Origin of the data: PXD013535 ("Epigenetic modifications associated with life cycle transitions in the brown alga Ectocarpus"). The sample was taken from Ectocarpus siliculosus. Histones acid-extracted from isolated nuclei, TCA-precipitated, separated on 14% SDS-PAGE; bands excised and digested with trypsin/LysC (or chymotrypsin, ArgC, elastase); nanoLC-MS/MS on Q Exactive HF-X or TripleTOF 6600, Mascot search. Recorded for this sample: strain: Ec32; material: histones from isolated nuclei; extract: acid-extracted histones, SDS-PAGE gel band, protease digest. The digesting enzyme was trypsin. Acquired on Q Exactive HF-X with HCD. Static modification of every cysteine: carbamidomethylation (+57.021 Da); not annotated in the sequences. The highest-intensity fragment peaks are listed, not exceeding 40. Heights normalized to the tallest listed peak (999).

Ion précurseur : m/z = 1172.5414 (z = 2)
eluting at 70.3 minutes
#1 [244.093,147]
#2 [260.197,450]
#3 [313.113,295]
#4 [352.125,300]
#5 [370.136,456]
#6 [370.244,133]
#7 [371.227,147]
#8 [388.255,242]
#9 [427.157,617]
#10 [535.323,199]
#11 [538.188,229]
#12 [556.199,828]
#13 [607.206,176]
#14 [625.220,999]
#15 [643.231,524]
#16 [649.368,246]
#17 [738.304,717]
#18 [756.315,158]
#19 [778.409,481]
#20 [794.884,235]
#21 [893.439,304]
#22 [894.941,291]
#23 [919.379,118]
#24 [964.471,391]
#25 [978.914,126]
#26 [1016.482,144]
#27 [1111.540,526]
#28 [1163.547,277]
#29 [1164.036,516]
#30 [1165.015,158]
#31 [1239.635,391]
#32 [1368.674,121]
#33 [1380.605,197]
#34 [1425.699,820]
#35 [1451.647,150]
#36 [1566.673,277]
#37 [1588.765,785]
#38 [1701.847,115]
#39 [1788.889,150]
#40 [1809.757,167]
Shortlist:
1. GN(-17.03)GTGGESIYGEKFADENFQLK (prob. 70%)
2. anything else (prob. 30%)
Observed mass: 2343.068 Da
Ion assignments:
#1 [244.093,147] int EN
#2 [260.197,450] y(2)
#3 [313.113,295] b(4)
#4 [352.125,300] b(5)-18
#5 [370.136,456] b(5)
#6 [370.244,133] y(3)-18
#7 [371.227,147] y(3)-17
#8 [388.255,242] y(3)
#9 [427.157,617] b(6)
#10 [535.323,199] y(4)
#11 [538.188,229] b(7)-18
#12 [556.199,828] b(7)
#13 [607.206,176] unknown
#14 [625.220,999] b(8)-18
#15 [643.231,524] b(8)
#16 [649.368,246] y(5)
#17 [738.304,717] b(9)-18
#18 [756.315,158] b(9)
#19 [778.409,481] y(6)
#20 [794.884,235] y(13)^2+
#21 [893.439,304] y(7)
#22 [894.941,291] y(15)^2+
#23 [919.379,118] b(10)
#24 [964.471,391] y(8)
#25 [978.914,126] b(19)^2+
#26 [1016.482,144] y(18)^2+
#27 [1111.540,526] y(9)
#28 [1163.547,277] unknown
#29 [1164.036,516] parent-17^2+
#30 [1165.015,158] unknown
#31 [1239.635,391] y(10)
#32 [1368.674,121] y(11)
#33 [1380.605,197] b(14)
#34 [1425.699,820] y(12)
#35 [1451.647,150] b(15)
#36 [1566.673,277] b(16)
#37 [1588.765,785] y(13)
#38 [1701.847,115] y(14)
#39 [1788.889,150] y(15)
#40 [1809.757,167] b(18)